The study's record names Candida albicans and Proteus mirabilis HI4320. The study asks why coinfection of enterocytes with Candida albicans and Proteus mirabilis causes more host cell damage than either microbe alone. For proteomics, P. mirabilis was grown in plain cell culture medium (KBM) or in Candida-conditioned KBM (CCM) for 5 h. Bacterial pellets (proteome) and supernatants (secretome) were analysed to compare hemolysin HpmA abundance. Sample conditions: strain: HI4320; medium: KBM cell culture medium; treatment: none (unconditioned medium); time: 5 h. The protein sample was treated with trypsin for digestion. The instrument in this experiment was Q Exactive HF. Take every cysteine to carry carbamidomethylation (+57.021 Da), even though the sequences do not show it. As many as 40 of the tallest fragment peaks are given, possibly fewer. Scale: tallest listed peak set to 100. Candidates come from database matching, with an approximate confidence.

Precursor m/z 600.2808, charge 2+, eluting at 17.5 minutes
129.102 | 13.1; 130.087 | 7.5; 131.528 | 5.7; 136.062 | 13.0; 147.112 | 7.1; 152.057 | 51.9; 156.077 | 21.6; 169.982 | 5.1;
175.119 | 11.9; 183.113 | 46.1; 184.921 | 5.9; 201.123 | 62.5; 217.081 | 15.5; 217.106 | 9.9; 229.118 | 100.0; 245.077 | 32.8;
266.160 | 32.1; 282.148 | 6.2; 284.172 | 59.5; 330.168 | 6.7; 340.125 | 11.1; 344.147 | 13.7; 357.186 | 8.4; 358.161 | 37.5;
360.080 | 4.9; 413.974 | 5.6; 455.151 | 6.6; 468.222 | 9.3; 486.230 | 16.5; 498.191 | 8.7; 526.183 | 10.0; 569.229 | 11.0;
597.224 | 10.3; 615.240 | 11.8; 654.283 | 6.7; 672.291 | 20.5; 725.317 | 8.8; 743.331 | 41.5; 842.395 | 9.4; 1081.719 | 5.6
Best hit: LDEVAADSDHK
Confidence: very high
Lower-ranked matches: none found
Modified residues: none; Monoisotopic mass: 1198.5466 Da; Precursor error: +0.4 ppm; Matched intensity: 67%; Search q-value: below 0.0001; Protein match: Transcription accessory protein (tex, B4EZJ1); Position in protein: 720-730; Taxon: Proteus mirabilis; Neutral mass: 1198.547 Da; Residues the ladder does not order: L1-D2, A6-D7, S8-D9
Annotation: y1-H2O at 129.102; y1-NH3 at 130.087; y1 at 147.112; a2 at 201.123; int(DE-CO) at 217.081; b2 at 229.118; int(DE) at 245.077; y2-H2O at 266.160; y2 at 284.172; a3 at 330.168; int(SDH) at 340.125; int(DEV) at 344.147; b3 at 358.161; int(DSDH) at 455.151; y4-H2O at 468.222; y4 at 486.230; y6-H2O at 654.283; y6 at 672.291; y7-H2O at 725.317; y7 at 743.331; y8 at 842.395